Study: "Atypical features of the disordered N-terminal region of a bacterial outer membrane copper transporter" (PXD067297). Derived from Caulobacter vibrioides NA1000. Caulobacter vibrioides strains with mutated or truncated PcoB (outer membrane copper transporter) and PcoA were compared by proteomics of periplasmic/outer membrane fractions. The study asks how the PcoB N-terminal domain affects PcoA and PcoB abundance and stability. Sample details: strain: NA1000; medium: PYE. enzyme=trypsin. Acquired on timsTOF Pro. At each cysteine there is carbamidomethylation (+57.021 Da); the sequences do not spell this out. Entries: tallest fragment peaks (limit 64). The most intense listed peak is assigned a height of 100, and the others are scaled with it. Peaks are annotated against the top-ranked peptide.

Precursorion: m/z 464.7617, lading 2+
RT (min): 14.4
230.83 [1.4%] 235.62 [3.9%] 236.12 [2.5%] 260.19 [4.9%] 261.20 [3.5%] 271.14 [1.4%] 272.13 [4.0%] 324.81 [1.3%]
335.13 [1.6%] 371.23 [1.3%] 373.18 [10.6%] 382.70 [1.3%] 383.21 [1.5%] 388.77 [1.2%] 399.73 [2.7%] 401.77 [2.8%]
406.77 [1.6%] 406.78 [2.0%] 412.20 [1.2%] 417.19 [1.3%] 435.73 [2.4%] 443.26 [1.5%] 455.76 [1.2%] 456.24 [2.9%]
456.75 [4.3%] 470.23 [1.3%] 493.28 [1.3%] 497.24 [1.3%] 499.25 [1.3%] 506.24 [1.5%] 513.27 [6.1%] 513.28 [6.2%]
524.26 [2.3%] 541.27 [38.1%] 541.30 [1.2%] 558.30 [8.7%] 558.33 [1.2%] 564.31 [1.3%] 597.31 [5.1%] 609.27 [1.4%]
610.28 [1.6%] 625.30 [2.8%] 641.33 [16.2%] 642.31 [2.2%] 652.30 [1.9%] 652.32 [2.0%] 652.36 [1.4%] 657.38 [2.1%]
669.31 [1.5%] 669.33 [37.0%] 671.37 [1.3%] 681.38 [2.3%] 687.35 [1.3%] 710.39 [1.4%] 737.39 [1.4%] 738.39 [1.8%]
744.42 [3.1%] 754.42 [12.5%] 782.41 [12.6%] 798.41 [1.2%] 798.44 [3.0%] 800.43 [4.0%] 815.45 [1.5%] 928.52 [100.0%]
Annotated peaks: y2 = 260.19, y6 = 657.38, b2 = 272.13, b3 = 373.18, b4 = 470.23, b4(2+) = 235.62, b5 = 541.27, b5(2+) = 271.14, b6 = 669.33, b7 = 782.41, y3-17 = 371.23, y7-18 = 754.42, b6-17 = 652.30, b7-18(2+) = 382.70, a5 = 513.27, a6 = 641.33, parent-18(2+) = 455.76, parent-17(2+) = 456.24
Possible sequences:
1) RDTPAQLK [95%]
PTMs: none
Elemental formula: C39H69N13O13
Mass error: -5.3 ppm
Bonds covered: 6 of 7
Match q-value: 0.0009
Protein's organism: Caulobacter vibrioides
Observed mass: 927.509 Da
Specificity: one end was not made by the enzyme